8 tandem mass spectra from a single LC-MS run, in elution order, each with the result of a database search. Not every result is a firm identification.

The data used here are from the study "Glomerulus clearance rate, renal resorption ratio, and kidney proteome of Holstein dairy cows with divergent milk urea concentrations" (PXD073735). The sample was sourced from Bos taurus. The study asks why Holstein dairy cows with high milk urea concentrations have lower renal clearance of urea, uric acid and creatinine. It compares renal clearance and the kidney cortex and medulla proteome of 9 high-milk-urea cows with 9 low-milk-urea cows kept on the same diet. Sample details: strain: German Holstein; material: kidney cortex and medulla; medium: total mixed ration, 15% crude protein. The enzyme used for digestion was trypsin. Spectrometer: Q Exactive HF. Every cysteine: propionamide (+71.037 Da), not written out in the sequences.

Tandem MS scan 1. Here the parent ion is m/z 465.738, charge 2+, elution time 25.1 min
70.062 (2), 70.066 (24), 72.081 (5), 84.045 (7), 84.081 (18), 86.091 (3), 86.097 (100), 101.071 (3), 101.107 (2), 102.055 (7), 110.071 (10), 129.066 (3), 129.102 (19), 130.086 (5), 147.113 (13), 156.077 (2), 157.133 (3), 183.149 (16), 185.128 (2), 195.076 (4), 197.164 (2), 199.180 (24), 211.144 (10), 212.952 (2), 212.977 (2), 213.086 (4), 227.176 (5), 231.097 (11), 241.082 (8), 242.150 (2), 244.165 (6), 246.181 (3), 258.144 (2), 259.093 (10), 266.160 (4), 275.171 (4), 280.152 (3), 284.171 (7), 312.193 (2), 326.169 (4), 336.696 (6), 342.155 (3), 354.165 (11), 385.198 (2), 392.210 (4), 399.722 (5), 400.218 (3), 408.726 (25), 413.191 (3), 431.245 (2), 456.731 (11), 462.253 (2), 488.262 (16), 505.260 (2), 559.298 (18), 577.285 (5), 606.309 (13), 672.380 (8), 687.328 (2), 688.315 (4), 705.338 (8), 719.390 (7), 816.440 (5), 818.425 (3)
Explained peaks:
- y1, 147.113
- y2, 284.171
- y3, 431.245
- y4, 488.262
- y5, 559.298
- y5++, 280.152
- y6, 672.380
- y6++, 336.696
- b2, 259.093
- y1-H2O, 129.102
- y1-NH3, 130.086
- y2-H2O, 266.160
- y7-H2O++, 392.210
- b2-H2O, 241.082
- b3-H2O, 354.165
- a1, 102.055
- a2, 231.097
- precursor-H2O++, 456.731
- AG-CO internal, 101.071
- AG internal, 129.066
- LA-CO internal, 157.133
- LA internal, 185.128
- LAG internal, 242.150
- GFH internal, 342.155
- AGFH internal, 413.191
- imm. E-H2O, 84.045
- imm. K-NH3, 84.081
- imm. L/I, 86.097
- imm. K, 101.107
- imm. H, 110.071
ID: EELAGFHK
Confidence in the match: 0.99
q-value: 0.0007
Likely interfering peptide: LLQDSEVK (2+), giving b2 227.176, y2 246.181, y4 462.253, y5 577.285, y6 705.338, y7 818.425

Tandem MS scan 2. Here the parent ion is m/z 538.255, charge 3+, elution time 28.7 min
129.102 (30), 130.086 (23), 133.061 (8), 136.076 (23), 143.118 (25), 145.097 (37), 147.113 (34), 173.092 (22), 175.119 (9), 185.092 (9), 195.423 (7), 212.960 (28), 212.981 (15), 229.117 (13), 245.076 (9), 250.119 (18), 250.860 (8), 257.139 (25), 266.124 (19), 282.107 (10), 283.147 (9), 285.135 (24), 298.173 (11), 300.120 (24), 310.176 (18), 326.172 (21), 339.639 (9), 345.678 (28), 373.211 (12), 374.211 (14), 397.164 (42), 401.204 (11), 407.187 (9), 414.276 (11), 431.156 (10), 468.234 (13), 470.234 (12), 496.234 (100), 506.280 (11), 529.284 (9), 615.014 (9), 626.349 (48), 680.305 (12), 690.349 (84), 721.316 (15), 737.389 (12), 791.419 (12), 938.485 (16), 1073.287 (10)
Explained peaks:
- y1, 147.113
- y6, 690.349
- y6++, 345.678
- b3, 266.124
- b4, 397.164
- b5, 496.234
- y1-H2O, 129.102
- y1-NH3, 130.086
- y6-CH4SO, 626.349
- PSD-H2O internal, 282.107
- PSD internal, 300.120
- PDM[Oxidation]A internal, 431.156
ID: AGHMVPSDQPDM[Oxidation]ALK
Confidence in the match: 0.90
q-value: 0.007

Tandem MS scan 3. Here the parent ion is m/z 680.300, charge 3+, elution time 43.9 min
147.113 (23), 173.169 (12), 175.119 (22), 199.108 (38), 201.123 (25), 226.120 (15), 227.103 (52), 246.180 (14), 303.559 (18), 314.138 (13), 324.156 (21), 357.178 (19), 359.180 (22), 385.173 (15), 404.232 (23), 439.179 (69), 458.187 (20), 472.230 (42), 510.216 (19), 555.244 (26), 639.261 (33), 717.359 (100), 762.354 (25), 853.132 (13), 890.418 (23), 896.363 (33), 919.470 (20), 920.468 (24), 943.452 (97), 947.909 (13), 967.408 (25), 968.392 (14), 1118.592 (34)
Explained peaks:
- y1, 147.113
- y3, 404.232
- y6, 717.359
- y6++, 359.180
- y8, 943.452
- y8++, 472.230
- b4, 458.187
- b5, 555.244
- b8, 896.363
- b9, 967.408
- PE-CO internal, 199.108
- PE internal, 227.103
- PPE internal, 324.156
- PSEA internal, 385.173
- PPED internal, 439.179
- PPEDA internal, 510.216
- PPEDAE internal, 639.261
ID: QEEAPPEDAEPEPSEAWK
Confidence in the match: 0.90
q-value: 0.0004

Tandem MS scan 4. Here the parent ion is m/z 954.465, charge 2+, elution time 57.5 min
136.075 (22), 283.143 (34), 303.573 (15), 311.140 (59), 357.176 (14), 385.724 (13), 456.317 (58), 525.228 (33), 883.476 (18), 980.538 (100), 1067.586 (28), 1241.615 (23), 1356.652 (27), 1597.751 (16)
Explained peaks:
- y4, 456.317
- y8, 883.476
- y9, 980.538
- y10, 1067.586
- y11, 1241.615
- y12, 1356.652
- b2, 311.140
- a2, 283.143
- LQD internal, 357.176
- PPQSD internal, 525.228
- imm. Y, 136.075
ID: FYLQDCSPPQSDPVLK
Confidence in the match: 0.90
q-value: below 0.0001

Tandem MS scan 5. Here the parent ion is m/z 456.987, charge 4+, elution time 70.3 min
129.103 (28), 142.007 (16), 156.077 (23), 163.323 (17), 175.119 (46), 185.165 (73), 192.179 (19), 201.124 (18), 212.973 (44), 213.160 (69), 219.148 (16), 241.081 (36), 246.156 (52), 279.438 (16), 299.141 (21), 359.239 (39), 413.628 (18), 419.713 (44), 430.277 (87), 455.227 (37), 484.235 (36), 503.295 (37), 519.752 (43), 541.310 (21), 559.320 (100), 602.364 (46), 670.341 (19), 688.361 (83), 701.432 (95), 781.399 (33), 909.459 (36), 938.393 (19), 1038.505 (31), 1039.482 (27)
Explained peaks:
- y1, 175.119
- y2, 246.156
- y3, 359.239
- y4, 430.277
- y5, 559.320
- y6, 688.361
- b8, 781.399
- b9, 909.459
- b10, 1038.505
- b10++, 519.752
- y5-H2O, 541.310
ID: APGGHFTLQEVEEALAR
Confidence in the match: 0.99
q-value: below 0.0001

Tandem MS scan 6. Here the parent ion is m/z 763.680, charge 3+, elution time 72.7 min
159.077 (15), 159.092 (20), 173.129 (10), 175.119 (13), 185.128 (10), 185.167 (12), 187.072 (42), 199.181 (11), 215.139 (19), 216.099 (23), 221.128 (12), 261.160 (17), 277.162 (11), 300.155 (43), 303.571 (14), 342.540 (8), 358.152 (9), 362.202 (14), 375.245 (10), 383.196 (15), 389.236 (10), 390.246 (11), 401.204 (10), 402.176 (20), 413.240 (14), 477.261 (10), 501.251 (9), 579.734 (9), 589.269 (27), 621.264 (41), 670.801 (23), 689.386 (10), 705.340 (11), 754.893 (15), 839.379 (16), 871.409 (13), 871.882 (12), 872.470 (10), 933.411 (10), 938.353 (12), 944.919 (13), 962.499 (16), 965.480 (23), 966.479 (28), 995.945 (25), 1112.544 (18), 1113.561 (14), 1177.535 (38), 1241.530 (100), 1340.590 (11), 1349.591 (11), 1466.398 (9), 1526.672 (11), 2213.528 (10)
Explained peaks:
- y3, 477.261
- y9, 1241.530
- y9++, 621.264
- y10, 1340.590
- y10++, 670.801
- y11, 1526.672
- y14++, 944.919
- b2, 187.072
- b3, 300.155
- b4, 401.204
- y7-CH4SO, 933.411
- y9-CH4SO, 1177.535
- y9-CH4SO++, 589.269
- b4-H2O, 383.196
- a2, 159.077
- SQW internal, 402.176
- imm. W, 159.092
ID: GEITFSQWVPFM[Oxidation]EEDCRK
Confidence in the match: 0.90
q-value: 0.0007

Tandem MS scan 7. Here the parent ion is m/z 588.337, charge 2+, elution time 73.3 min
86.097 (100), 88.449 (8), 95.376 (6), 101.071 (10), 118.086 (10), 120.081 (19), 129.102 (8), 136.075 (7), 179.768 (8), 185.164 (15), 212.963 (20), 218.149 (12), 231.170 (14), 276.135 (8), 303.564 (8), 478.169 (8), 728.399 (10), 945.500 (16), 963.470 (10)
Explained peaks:
- y1, 118.086
- y2, 231.170
- b8, 945.500
- b6-H2O, 728.399
- FQ internal, 276.135
- imm. L/I, 86.097
- imm. Q, 101.071
- imm. F, 120.081
ID: EKLEVFQALV
Confidence in the match: 0.60
Next best: something unlisted (confidence 0.40)

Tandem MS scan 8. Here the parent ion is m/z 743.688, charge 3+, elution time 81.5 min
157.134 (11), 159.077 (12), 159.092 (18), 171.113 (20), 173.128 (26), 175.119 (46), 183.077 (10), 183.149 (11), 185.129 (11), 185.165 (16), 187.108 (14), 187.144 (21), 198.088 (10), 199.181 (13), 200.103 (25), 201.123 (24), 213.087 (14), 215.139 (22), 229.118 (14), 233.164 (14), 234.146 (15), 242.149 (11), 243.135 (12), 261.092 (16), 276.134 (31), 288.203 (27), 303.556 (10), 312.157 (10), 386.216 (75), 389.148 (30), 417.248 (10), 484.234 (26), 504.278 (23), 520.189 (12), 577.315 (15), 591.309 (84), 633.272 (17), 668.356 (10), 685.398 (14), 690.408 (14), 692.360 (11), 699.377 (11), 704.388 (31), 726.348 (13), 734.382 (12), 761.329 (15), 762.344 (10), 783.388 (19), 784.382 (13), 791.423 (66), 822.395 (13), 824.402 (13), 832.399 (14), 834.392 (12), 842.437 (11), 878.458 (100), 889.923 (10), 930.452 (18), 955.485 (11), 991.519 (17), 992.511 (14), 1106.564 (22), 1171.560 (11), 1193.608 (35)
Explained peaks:
- y1, 175.119
- y2, 288.203
- y3, 417.248
- y4, 504.278
- y5, 591.309
- y6, 704.388
- y7, 791.423
- y8, 878.458
- y10, 1106.564
- y11, 1193.608
- b2, 261.092
- b3, 389.148
- b4, 520.189
- b5, 633.272
- b7, 761.329
- y13-NH3++, 726.348
- LG internal, 171.113
- LS-CO internal, 173.128
- LS internal, 201.123
- EI-CO internal, 215.139
- DL internal, 229.118
- LGA internal, 242.149
- EI internal, 243.135
- FQ internal, 276.134
ID: MEQMLGAFQSDLSSISSEIR
Confidence in the match: 0.99
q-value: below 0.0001